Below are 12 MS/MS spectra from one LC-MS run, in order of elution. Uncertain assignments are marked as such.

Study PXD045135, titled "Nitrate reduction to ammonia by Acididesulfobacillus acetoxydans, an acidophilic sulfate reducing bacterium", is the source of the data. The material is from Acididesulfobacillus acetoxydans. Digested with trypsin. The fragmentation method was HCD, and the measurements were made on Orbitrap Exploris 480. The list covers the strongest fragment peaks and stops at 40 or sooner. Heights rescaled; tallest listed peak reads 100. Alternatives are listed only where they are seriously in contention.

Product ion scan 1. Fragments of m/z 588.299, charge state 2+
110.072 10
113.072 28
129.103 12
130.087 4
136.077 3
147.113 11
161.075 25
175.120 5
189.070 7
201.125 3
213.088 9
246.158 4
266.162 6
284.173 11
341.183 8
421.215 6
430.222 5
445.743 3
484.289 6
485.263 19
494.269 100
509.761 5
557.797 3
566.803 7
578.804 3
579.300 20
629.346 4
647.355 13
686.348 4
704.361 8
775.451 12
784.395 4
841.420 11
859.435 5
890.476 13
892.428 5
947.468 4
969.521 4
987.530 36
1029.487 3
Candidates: {"GMPDKYTVHK": "almost certain, 99%"}
Modified residues: none
Calculated mass: 1174.5805 Da
Protein's organism: Acididesulfobacillus acetoxydans
Fragment ions: 110.07 imm H; 129.10 y1-H2O; 130.09 y1-NH3; 136.08 imm Y; 147.11 y1; 161.08 a2; 189.07 b2; 201.13 TV internal; 213.09 PD internal; 266.16 y2-H2O; 284.17 y2; 341.18 PDK internal; 445.74 y7^2; 484.29 y4; 485.26 y8-H2O^2; 494.27 y8^2; 579.30 p-H2O^2; 629.35 y5-H2O; 647.36 y5; 704.36 PDKYTV internal; 775.45 y6; 890.48 y7; 892.43 b8; 969.52 y8-H2O; 987.53 y8; 1029.49 b9

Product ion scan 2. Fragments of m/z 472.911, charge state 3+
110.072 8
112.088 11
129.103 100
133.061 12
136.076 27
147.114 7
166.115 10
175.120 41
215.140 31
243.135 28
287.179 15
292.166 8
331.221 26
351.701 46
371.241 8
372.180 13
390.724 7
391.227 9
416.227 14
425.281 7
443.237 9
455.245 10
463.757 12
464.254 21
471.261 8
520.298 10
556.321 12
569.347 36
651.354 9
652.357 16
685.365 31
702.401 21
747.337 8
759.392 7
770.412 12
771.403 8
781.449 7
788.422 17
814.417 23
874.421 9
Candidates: {"KAGVDM[Oxidation]ETPTPVR": "highly likely, 90%"}
Modified residues: oxidation on M6
Calculated mass: 1415.7079 Da
Protein's organism: Acididesulfobacillus acetoxydans
Fragment ions: 112.09 imm R-NH3; 175.12 y1; 371.24 y3; 471.26 b5; 569.35 y5; 747.34 b7

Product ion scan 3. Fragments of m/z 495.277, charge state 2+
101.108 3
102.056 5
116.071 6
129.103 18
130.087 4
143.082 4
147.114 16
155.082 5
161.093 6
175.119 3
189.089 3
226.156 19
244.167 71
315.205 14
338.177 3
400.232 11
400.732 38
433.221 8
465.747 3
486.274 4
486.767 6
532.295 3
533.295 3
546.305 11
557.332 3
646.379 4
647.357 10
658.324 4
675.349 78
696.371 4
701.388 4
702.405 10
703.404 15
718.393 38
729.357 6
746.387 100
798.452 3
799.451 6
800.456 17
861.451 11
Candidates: {"RFEIEAPK": "almost certain, 99%"}
Modified residues: none
Calculated mass: 988.5342 Da
Protein's organism: Acididesulfobacillus acetoxydans
Fragment ions: 101.11 imm K; 102.06 imm E; 129.10 y1-H2O; 130.09 y1-NH3; 147.11 y1; 226.16 y2-H2O; 244.17 y2; 315.21 y3; 338.18 b5^2; 433.22 b3; 486.27 p-H2O^2; 486.77 p-NH3^2; 546.31 b4; 557.33 y5; 647.36 a5; 658.32 b5-NH3; 675.35 b5; 718.39 a6; 729.36 b6-NH3; 746.39 b6

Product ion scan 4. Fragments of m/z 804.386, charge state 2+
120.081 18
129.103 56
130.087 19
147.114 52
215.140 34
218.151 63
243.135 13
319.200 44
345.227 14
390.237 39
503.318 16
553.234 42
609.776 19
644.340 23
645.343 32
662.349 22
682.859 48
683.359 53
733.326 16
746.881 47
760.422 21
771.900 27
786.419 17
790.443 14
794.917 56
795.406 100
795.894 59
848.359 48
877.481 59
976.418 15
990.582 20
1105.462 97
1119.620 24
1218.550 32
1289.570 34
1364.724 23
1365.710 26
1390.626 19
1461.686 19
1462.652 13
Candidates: {"DREQGFDQEIATAK": "highly likely, 90%"}
Modified residues: none
Calculated mass: 1606.7587 Da
Protein's organism: Acididesulfobacillus acetoxydans
Fragment ions: 120.08 imm F; 129.10 y1-H2O; 130.09 y1-NH3; 147.11 y1; 215.14 EI-CO internal; 218.15 y2; 243.14 EI internal; 319.20 y3; 390.24 y4; 503.32 y5; 553.23 b9^2; 609.78 b10^2; 733.33 b6; 746.88 y13^2; 760.42 y7; 848.36 b7; 976.42 b8; 1105.46 b9; 1218.55 b10; 1390.63 b12

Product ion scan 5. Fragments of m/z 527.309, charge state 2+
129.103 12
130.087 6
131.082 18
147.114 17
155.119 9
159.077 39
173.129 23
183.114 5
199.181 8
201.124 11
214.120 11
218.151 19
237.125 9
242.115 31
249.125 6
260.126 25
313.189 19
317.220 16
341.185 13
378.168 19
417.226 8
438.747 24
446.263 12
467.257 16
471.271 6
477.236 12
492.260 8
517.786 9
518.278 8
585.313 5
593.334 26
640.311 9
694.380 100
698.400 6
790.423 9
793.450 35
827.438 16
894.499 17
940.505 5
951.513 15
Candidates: {"ILEINPQAR": "highly likely, 90%"}
Modified residues: none
Calculated mass: 1052.5978 Da
Protein's organism: Acididesulfobacillus acetoxydans
Fragment ions: 199.18 a2; 341.19 y6-NH3^2; 471.27 y4; 585.31 y5; 698.40 y6; 827.44 y7
Probable second peptide in the scan: TGTVTFEVAK (2+, m/z 526.79): 147.11 y1; 159.08 b2; 218.15 y2; 260.13 b3; 317.22 y3; 446.26 y4; 593.33 y5; 694.38 y6; 793.45 y7; 894.50 y8; 951.51 y9

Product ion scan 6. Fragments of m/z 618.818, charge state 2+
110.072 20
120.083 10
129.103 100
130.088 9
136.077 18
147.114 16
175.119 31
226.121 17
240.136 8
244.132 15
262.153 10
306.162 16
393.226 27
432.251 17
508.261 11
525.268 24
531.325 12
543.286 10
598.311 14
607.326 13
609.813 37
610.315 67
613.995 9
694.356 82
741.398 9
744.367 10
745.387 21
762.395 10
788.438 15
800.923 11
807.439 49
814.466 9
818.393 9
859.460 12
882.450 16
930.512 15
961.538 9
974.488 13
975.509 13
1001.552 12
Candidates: {"EGDKLSVDFAR": "almost certain, 99%"}
Modified residues: none
Calculated mass: 1235.6146 Da
Protein's organism: Acididesulfobacillus acetoxydans
Fragment ions: 120.08 imm F; 175.12 y1; 393.23 y3; 508.26 y4; 525.27 b5-H2O; 543.29 b5; 607.33 y5; 609.81 p-H2O^2; 610.32 p-NH3^2; 694.36 y6; 807.44 y7

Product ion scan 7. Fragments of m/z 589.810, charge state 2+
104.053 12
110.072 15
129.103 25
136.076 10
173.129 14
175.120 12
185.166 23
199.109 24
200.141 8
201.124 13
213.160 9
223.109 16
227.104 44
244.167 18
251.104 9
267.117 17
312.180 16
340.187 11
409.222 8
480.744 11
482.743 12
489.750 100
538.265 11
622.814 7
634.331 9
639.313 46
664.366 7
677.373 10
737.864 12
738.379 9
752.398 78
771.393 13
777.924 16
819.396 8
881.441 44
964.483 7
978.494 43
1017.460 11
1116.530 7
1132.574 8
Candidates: {"LSPELTEAYR": "almost certain, 99%"}
Modified residues: none
Calculated mass: 1177.5979 Da
Protein's organism: Acididesulfobacillus acetoxydans
Fragment ions: 136.08 imm Y; 173.13 a2; 175.12 y1; 199.11 PE-CO internal; 201.12 b2; 227.10 PE internal; 340.19 PEL internal; 409.22 y3; 480.74 y8-H2O^2; 489.75 y8^2; 538.27 y4; 639.31 y5; 752.40 y6; 881.44 y7; 978.49 y8
Probable second peptide in the scan: MYTEKVMDHFTNPR (3+, m/z 590.28): 634.33 y5; 771.39 y6; 1017.46 y8; 1116.53 y9

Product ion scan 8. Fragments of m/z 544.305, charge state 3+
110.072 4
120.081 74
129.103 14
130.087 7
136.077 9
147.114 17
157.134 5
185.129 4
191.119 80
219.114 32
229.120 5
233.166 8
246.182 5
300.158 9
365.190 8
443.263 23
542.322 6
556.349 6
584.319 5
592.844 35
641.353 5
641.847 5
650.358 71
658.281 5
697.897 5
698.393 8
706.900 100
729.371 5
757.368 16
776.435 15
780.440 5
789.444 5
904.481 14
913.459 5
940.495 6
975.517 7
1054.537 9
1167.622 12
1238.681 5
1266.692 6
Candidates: {"AFLDTNGVRPSINVK": "almost certain, 99%"}
Modified residues: none
Calculated mass: 1629.8839 Da
Protein's organism: Acididesulfobacillus acetoxydans
Fragment ions: 120.08 imm F; 129.10 y1-H2O; 130.09 y1-NH3; 147.11 y1; 191.12 a2; 219.11 b2; 229.12 LD internal; 246.18 y2; 542.32 y10^2; 592.84 y11^2; 641.35 y12-H2O^2; 641.85 y12-NH3^2; 650.36 y12^2; 697.90 y13-H2O^2; 698.39 y13-NH3^2; 706.90 y13^2; 780.44 y14^2; 1054.54 b10-NH3
Probable second peptide in the scan: GSVHGYGVVGYLPQAK (3+, m/z 544.63): 443.26 y4; 556.35 y5; 757.37 b8; 776.44 y7; 913.46 b10

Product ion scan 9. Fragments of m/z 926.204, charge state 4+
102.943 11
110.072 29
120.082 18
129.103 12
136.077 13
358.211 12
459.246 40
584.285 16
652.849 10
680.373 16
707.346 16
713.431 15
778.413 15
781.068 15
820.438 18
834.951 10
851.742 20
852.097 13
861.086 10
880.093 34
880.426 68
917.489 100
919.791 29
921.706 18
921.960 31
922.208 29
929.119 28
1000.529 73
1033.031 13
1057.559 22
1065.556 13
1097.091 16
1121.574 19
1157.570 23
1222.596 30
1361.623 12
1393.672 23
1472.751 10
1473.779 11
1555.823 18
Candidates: {"VTDSLSRQEETDYLYLRGPYGHGFPLEQFAGR": "highly likely, 90%"}
Modified residues: none
Calculated mass: 3700.7910 Da
Protein's organism: Acididesulfobacillus acetoxydans
Fragment ions: 110.07 imm H; 120.08 imm F; 136.08 imm Y; 459.25 y8^2; 707.35 y6; 781.07 y20^3; 820.44 y7; 861.09 b22^3; 880.09 b23^3; 880.43 b23^3+i; 917.49 y8; 921.71 p-H2O^4; 921.96 p-NH3^4; 922.21 p-NH3^4+i; 929.12 b24^3; 1033.03 y18^2; 1121.57 y10; 1157.57 b30^3; 1222.60 b21^2; 1361.62 b12
Probable second peptide in the scan: GFELHPIGTIHTPYFSLNAPPQPNK (3+, m/z 925.82): 358.21 y3; 584.29 b5; 680.37 y6; 1472.75 y13

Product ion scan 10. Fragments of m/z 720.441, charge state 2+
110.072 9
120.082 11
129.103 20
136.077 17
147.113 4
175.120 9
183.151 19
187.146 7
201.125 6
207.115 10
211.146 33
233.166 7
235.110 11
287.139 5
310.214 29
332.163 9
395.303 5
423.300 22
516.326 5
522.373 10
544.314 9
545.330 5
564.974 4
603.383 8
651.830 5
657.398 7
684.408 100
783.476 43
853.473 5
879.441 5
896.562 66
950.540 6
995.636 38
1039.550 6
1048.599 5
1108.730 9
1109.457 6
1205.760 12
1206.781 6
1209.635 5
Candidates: {"YAPLVLVPVEIAR": "almost certain, 99%"}
Modified residues: none
Calculated mass: 1438.8548 Da
Protein's organism: Acididesulfobacillus acetoxydans
Fragment ions: 136.08 imm Y; 175.12 y1; 183.15 PL-CO internal; 207.12 a2; 211.15 PL internal; 235.11 b2; 310.21 PLV internal; 332.16 b3; 423.30 PLVL internal; 544.31 b5; 603.38 y11^2; 657.40 b6; 684.41 y6; 783.48 y7; 896.56 y8; 995.64 y9; 1108.73 y10; 1205.76 y11

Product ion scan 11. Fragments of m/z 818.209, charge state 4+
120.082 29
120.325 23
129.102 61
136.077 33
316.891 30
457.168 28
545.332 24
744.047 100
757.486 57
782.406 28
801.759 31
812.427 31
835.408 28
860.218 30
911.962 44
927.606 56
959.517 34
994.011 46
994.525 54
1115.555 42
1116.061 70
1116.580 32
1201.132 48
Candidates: {"ADERPDKLSPDRPVPEIAQDLGLVLGDILK": "about even, 60%"}
Fragment ions: 129.10 y1-H2O; 545.33 y5; 744.05 b20^3; 757.49 y7; 994.01 b18^2; 1115.56 b20^2; 1116.06 b20^2+i

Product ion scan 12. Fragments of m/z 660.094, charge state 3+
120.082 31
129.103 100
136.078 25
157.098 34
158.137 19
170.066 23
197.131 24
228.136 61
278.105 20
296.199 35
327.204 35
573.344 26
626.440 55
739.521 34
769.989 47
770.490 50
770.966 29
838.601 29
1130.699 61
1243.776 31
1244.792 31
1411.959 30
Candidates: {"GVAVLPVVLEYVLPLLKR": "almost certain, 99%"}
Modified residues: none
Calculated mass: 1977.2391 Da
Protein's organism: Acididesulfobacillus acetoxydans
Fragment ions: 129.10 a2; 136.08 imm Y; 157.10 b2; 197.13 PV internal; 228.14 b3; 296.20 PVV internal; 327.20 b4; 626.44 y5; 739.52 y6; 769.99 y13^2; 770.49 y13^2+i; 838.60 y7; 1130.70 y9; 1243.78 y10